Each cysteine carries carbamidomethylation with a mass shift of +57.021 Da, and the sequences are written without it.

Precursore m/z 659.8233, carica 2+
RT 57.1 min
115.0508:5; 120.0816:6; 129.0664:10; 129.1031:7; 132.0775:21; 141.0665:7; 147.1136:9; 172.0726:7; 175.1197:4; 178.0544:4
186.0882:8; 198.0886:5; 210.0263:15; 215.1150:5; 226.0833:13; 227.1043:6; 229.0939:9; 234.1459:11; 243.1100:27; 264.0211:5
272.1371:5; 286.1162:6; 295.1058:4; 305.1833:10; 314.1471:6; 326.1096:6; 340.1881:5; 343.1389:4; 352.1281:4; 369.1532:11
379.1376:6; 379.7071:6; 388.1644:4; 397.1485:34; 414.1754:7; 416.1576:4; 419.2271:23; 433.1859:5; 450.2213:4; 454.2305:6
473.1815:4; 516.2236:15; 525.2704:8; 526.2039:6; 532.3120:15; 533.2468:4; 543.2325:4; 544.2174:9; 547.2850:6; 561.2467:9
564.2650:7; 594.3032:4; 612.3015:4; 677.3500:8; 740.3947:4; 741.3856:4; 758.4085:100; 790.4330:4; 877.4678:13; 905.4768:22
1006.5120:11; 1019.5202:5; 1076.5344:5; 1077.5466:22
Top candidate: AGGGGNFPEINASK
Confidence: secure
Error: +0.5 ppm
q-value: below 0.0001
Measured neutral mass: 1317.632 Da
Order not fixed by the main ion series: A1-G2, P8-E9
Annotated peaks:
* 147.11 = y_1
* 234.15 = y_2
* 305.18 = y_3
* 419.23 = y_4
* 532.31 = y_5
* 758.41 = y_7
* 379.71 = y_7 2+
* 905.48 = y_8
* 1019.52 = y_9
* 1076.53 = y_10
* 129.07 = b_2
* 186.09 = b_3
* 243.11 = b_4
* 414.18 = b_6
* 561.25 = b_7
* 129.10 = y_1-H2O
* 740.39 = y_7-H2O
* 741.39 = y_7-NH3
* 397.15 = b_6-NH3
* 543.23 = b_7-H2O
* 544.22 = b_7-NH3
* 215.12 = a_4
* 533.25 = a_7
* 115.05 = int(GG)
* 172.07 = int(GN)
* 227.10 = int(PE)
* 229.09 = int(GGN)
* 286.12 = int(GGGN)
* 340.19 = int(PEI)
* 454.23 = int(PEIN)
* 525.27 = int(PEINA)
* 612.30 = int(PEINAS)
* 120.08 = imm(F)
Probable co-eluting peptide: NQAESLLNSSEK [z=2] - b_3 314.15, y_4 450.22, y_5 564.27, y_6 677.35, y_7 790.43, y_8 877.47, y_9 1006.51, y_10 1077.55

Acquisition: Cleavage enzyme: trypsin. Source instrument: Q Exactive.